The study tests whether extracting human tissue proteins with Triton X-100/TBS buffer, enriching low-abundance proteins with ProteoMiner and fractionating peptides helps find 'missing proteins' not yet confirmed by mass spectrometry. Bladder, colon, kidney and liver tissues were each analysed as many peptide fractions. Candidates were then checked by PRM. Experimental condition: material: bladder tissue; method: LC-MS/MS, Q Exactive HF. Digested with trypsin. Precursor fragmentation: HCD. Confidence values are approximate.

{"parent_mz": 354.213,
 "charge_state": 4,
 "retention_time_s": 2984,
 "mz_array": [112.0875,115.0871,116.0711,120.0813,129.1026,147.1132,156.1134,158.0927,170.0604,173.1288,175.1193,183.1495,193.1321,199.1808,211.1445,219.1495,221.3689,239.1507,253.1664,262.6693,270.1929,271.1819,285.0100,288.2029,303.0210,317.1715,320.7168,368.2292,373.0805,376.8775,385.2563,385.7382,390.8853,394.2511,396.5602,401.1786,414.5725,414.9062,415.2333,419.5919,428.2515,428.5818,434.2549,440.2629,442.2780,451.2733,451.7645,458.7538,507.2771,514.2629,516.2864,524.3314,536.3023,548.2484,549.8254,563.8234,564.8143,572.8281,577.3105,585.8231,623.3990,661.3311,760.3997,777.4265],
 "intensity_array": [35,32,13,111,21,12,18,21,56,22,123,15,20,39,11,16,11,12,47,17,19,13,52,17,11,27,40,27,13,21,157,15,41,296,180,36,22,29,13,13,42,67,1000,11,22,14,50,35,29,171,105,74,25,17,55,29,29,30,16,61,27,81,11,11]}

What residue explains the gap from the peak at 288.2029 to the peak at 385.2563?
They sit 97.0534 apart, and that matches proline (P) (residue mass 97.0528).

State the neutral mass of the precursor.
That works out to 1412.823 Da: (m/z − 1.00728) × 4.

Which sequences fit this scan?
1. LLREDFVRPLR | 0.99

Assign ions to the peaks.
434.25 -> y10^3 | 394.25 -> y6^2 | 396.56 -> y9^3 | 514.26 -> int. LRED | 385.26 -> y3 | 175.12 -> y1 | 120.08 -> imm(F) | 516.29 -> y8^2 | 524.33 -> y4-NH3 | 585.82 -> y9-NH3^2 | 451.76 -> y7^2 | 320.72 -> y5^2 | 199.18 -> a2 | 401.18 -> int. RED | 112.09 -> imm(R-NH3) | 507.28 -> y8-H2O^2 | 563.82 -> b9^2 | 623.40 -> y5-NH3 | 368.23 -> y3-NH3 | 158.09 -> y1-NH3 | 193.13 -> y3^2 | 270.19 -> y2-H2O | 262.67 -> y4-NH3^2 | 288.20 -> y2 | 548.25 -> int. REDF | 385.74 -> y6-NH3^2 | 183.15 -> int. PL-CO | 271.18 -> y4^2 | 211.14 -> int. PL

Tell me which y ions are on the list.
y1, y2, y3, y4, y5, y6, y7, y8, y9 and y10.

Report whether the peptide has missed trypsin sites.
The chain stayed uncut after R3, which makes 1.

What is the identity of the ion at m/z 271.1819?
That's y4^2 at m/z 271.1819, in other words the last 4 residues (RPLR), charge 2+.

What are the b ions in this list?
b9.